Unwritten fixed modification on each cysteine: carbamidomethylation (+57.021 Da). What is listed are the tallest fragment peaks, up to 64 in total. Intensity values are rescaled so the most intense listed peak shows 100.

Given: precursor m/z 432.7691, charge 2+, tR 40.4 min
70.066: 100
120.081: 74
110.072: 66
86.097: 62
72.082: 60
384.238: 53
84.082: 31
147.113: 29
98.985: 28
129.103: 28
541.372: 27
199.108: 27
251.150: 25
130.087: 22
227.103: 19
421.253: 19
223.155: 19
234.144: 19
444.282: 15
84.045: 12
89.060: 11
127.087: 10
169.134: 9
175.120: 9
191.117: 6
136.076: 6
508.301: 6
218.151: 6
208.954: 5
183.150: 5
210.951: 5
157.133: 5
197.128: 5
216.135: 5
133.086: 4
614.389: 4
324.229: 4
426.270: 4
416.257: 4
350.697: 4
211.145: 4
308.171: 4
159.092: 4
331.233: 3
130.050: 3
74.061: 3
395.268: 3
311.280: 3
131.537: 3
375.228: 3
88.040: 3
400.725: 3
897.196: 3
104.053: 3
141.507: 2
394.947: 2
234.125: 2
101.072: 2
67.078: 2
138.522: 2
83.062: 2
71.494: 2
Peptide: HLGIPLSK (98%)
Modifications: none
Molecular formula: C40H69N11O10
Monoisotopic mass: 863.5229 Da
Mass error: +0.9 ppm
Cleavages seen: 5 of 7
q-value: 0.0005
Protein match: Ribose-phosphate pyrophosphokinase (prs, A0A1Q2PNK4)
Precursor neutral mass: 863.524 Da
Peaks accounted for: 147.113 y1+ | 234.144 y2+ | 444.282 y4+ | 614.389 y6+ | 251.150 b2+ | 308.171 b3+ | 421.253 b4+ | 129.103 y1-H2O+ | 130.087 y1-NH3+ | 216.135 y2-H2O+ | 426.270 y4-H2O+ | 223.155 a2+ | 183.150 int IP-CO | 211.145 int IP | 324.229 int IPL | 70.066 imm. P | 84.082 imm. K-NH3 | 86.097 imm. L/I | 110.072 imm. H

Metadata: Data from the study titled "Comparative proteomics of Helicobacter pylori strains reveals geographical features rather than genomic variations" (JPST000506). The sample: organism: Helicobacter pylori. Protease used: trypsin.